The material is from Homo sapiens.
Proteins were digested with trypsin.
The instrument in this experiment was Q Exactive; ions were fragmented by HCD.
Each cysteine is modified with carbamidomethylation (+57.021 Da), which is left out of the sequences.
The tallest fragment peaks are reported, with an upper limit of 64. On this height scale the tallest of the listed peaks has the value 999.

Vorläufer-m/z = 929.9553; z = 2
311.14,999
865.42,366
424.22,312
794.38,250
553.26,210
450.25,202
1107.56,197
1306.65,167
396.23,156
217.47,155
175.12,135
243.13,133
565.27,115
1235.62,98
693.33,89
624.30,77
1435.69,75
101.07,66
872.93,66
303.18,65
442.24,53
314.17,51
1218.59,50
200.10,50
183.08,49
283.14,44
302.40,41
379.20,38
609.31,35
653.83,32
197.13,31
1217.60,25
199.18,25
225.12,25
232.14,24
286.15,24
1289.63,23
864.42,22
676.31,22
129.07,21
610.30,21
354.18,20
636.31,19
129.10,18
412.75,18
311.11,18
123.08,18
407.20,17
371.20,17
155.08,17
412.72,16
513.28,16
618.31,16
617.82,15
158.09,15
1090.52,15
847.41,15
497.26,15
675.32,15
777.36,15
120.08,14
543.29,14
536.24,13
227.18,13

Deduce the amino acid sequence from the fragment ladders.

Given a precursor m/z of 929.9553 and a charge of 2+, the neutral mass equals 1857.896 Da.

Series: y; read from: C-terminus; start: water plus a proton (19.018):
y1 175.12: +156.10 = R
y2 303.18: +128.06 = Q
y3 450.25: +147.07 = F
y4 565.27: +115.02 = D
y5 693.33: +128.06 = Q
y6 794.38: +101.05 = T
y7 865.42: +71.04 = A
y(n) 1107.56: +242.14 = a mass that would fit E + L/I, or K + N
y(n) 1235.62: +128.06 = Q
y(n) 1306.65: +71.03 = A
y(n) 1435.69: +129.04 = E
Intact peptide (MH+) less the final y ion: 423.21 = a gap, not read here

b series from the N-terminal end, starting value H+ (1.007):
b(n) 183.08: +182.07 = a gap, not read here
b(n) 311.14: +128.06 = Q
b(n) 424.22: +113.08 = L/I
b(n) 553.26: +129.04 = E
b(n) 624.30: +71.04 = A

Reading, N- to C-terminus: [182.07]QLEAQ[242.14]ATQDFQR (unresolved stretches are given as masses). L stands for leucine or isoleucine, which have the same mass.

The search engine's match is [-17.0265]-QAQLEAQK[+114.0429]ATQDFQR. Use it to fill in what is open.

The gap of 182.07 is [-17.0265]-QA, calculated 182.069.
The gap of 242.14 is K[+114.0429], calculated 242.138.
Total: 1857.897 Da calculated, 1857.896 Da from the precursor.

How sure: high
Labelled peaks:
b3: 311.14
y7: 865.42
b4: 424.22
y6: 794.38
b5: 553.26
y3: 450.25
y8: 1107.56
y10: 1306.65
a4: 396.23
y1: 175.12
int LE: 243.13
y4: 565.27
y9: 1235.62
y5: 693.33
b6: 624.30
y11: 1435.69
imm. Q: 101.07
y2: 303.18
int AQK[+114.0429]: 442.24
y9-17: 1218.59
int AQ: 200.10
b2: 183.08
a3: 283.14
y9-18^2: 609.31
y10^2: 653.83
y9-18: 1217.60
int LE-18: 225.12
y2-17: 286.15
y10-17: 1289.63
y5-17: 676.31
b4-17: 407.20
a2: 155.08
int AQK[+114.0429]A: 513.28
y9^2: 618.31
y1-17: 158.09
y8-17: 1090.52
y7-18: 847.41
y5-18: 675.32
y6-17: 777.36
imm. F: 120.08
int QK[+114.0429]AT: 543.29
b5-17: 536.24